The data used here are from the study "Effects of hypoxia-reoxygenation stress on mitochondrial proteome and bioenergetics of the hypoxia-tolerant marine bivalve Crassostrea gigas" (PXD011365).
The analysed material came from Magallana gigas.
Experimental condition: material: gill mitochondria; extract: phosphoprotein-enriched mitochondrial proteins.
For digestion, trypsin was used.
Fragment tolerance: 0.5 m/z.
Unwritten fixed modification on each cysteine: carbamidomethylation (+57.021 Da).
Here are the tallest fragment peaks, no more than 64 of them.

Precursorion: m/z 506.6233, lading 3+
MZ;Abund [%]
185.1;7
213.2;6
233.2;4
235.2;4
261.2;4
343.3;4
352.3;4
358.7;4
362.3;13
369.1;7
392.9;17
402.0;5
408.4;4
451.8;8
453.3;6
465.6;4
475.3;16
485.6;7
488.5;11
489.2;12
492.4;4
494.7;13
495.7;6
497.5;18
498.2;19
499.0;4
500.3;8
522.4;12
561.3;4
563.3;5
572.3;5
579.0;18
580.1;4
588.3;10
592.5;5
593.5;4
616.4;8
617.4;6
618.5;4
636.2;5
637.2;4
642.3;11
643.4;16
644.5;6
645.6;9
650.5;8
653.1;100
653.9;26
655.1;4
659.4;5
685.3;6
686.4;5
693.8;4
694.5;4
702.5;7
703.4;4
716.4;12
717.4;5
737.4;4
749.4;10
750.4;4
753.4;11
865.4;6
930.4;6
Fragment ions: 352.3: b7++ | 362.3: y3 | 392.9: b8-H2O++ | 408.4: y7++ | 451.8: y8++ | 475.3: y4 | 522.4: b10++ | 572.3: y10++ | 579.0: b11++ | 588.3: y5 | 616.4: b6 | 659.4: y12++ | 716.4: y6 | 717.4: y6 isotope | 930.4: b9
Proposed peptide: ISSSQISVQLLNTK [confident]
Modified residues: none
Formula: C65H116N18O23
Theoretical neutral mass: 1516.8461 Da
Cleavages seen: 8 of 13
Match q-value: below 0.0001
Precursor neutral mass: 1516.848 Da